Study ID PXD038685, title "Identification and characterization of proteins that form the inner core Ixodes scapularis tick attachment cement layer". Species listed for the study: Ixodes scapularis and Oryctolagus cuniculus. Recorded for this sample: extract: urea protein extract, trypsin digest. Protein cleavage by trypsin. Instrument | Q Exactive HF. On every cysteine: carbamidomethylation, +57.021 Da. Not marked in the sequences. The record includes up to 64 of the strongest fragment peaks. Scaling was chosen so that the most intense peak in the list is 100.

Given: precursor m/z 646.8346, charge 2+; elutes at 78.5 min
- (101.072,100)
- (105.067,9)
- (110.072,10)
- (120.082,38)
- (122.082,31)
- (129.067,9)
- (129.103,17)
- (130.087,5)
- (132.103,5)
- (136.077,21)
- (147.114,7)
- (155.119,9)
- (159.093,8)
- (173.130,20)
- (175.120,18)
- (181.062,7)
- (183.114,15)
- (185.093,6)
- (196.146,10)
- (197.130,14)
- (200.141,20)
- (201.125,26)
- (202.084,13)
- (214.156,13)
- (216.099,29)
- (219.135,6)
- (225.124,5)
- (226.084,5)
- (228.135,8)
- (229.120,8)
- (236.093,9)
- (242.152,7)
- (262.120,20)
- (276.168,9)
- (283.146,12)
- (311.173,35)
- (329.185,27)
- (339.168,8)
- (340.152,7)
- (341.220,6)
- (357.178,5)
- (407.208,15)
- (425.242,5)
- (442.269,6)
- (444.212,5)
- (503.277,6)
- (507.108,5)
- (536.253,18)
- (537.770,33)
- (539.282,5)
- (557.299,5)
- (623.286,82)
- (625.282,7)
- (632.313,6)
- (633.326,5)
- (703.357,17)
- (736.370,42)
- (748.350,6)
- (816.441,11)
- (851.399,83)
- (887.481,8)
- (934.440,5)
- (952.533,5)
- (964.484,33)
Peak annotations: Imm-Q = 101.072; a(2) = 173.130; y(1) = 175.120; b(2)-18 = 183.114; b(2) = 201.125; int QI-28 = 214.156; int SQ = 216.099; int ID = 229.120; int QI = 242.152; y(2) = 276.168; b(3)-18 = 311.173; b(3) = 329.185; int QID = 357.178; y(3) = 407.208; b(4)-17 = 425.242; b(4) = 442.269; int SQID = 444.212; y(4) = 536.253; y(9)-18^2 = 537.770; b(5)-18 = 539.282; b(5) = 557.299; y(5) = 623.286; y(6) = 736.370; y(7) = 851.399; y(8) = 964.484
Likeliest peptide: LSQIDISEMTR
Confidence: 99%
Runners-up: -
Monoisotopic mass: 1291.6442 Da; Error: +8.1 ppm; Bonds covered: 9 of 10; Protein match: Putative vitellogenin-b (A0A4D5RKK6); Location: 308-318; Taxon: Ixodes scapularis; Measured neutral mass: 1291.655 Da